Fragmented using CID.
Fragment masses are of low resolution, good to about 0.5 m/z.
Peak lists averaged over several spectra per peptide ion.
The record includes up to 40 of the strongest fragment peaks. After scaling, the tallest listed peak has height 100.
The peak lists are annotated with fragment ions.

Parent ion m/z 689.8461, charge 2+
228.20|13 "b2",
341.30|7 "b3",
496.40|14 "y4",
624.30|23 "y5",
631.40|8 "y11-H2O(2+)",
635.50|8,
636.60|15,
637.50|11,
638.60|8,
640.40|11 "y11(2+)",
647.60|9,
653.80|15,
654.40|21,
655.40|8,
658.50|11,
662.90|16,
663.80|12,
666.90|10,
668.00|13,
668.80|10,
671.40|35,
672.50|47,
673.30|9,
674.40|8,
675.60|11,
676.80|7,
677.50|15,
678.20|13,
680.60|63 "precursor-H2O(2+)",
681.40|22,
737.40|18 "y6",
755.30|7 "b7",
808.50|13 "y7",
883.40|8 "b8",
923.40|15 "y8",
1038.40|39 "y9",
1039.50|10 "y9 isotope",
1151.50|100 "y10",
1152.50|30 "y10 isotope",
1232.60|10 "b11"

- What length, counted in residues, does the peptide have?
  12 residues long.

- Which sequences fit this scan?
  1. VQLDDALQDAYK (prob. 99%)